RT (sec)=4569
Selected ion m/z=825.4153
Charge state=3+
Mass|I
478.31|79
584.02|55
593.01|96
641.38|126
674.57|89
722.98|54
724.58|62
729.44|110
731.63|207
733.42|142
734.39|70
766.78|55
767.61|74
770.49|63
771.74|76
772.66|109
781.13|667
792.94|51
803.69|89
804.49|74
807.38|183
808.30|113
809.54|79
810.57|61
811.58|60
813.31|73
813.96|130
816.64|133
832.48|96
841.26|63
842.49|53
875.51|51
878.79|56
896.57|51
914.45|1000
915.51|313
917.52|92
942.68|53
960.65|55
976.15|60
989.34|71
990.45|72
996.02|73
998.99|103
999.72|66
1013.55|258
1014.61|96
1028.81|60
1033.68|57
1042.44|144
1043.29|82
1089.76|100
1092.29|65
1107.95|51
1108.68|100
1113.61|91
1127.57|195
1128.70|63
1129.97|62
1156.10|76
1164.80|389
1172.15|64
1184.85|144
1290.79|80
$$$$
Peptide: VKDNFDLPLAAYNVSGEYSMLK
Certainty: 99%
Not ruled out: none in contention
PTMs: none | Elemental formula: C112H172N26O35S | Precursor error: +1.7 ppm | Intensity explained: 53% | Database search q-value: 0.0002 | Measured neutral mass: 2473.224 Da
Marked peaks: 478.31: y4+, 593.01: b11++, 641.38: y5+, 674.57: b12++, 731.63: b13++, 770.49: y6+, 781.13: b14++, 832.48: b7+, 914.45: y8+, 915.51: y8+ isotope, 917.52: b17++, 998.99: b18++, 1013.55: y9+, 1042.44: b19++, 1113.61: b10+, 1127.57: y10+, 1128.70: y10+ isotope, 1164.80: b21++

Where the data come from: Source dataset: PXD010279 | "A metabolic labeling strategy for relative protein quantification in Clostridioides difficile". The sample analysed here came from Clostridioides difficile 630. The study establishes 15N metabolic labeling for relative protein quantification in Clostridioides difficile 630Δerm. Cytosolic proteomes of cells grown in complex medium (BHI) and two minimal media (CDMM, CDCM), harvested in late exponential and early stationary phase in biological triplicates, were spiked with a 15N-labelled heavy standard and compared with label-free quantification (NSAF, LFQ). Recorded for this sample: strain: 630Δerm; material: cells; extract: cytosolic protein fraction; medium: brain heart infusion (BHI) complex medium; time: late exponential phase; internal standard: 15N-labelled cells grown on 15N-CDCM. Enzyme used for proteolysis: trypsin. Precursors were fragmented using CID; instrument: LTQ Orbitrap Velos. MS2 resolution: low (0.5 m/z tolerance).